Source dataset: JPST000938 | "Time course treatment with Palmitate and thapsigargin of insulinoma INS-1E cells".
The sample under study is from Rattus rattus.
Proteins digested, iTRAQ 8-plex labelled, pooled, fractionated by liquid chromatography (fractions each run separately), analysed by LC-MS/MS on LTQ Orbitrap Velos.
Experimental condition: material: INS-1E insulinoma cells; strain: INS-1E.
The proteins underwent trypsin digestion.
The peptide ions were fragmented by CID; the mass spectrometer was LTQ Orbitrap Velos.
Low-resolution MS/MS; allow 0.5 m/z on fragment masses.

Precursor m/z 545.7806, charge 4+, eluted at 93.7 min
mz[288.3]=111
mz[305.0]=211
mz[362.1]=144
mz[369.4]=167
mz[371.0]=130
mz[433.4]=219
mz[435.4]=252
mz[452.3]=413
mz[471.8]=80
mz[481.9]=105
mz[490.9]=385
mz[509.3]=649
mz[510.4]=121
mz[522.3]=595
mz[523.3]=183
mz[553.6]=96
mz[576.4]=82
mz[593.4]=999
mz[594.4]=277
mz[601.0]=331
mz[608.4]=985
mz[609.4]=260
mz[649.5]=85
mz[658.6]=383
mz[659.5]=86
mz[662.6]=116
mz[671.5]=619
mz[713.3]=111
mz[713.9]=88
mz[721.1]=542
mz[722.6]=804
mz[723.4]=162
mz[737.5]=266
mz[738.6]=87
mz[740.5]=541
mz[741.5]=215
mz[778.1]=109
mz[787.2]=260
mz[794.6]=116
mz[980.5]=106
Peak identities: y2 (288.3) | y3 (435.4) | y4 (522.3) | y5 (593.4) | y6 (740.5) | y6^2+ (371.0) | y10^2+ (601.0) | y11^2+ (658.6) | y12^2+ (722.6) | y13^2+ (787.2) | b1 (452.3) | b2 (509.3) | b3 (608.4) | b4 (737.5) | b4^2+ (369.4) | b6 (980.5) | b6^2+ (490.9) | b9^2+ (671.5) | b10^2+ (721.1) | b11^2+ (794.6) | y11-H2O^2+ (649.5) | b9-H2O^2+ (662.6) | b2 isotope (510.4) | y4 isotope (523.3) | y5 isotope (594.4) | b3 isotope (609.4) | b4 isotope (738.6) | y6 isotope (741.5)
Top hit: [iTRAQ8plex]-FGVEQDVDM[Oxidation]VFASFIR
Confidence in the match: firm
Other contenders: none
Modified residues: an iTRAQ 8-plex tag on the N-terminus and oxidation on M9 | Monoisotopic mass: 2179.0926 Da | Precursor mass error: +0.3 ppm | Intensity explained: 87% | Bonds covered: 12 of 15 | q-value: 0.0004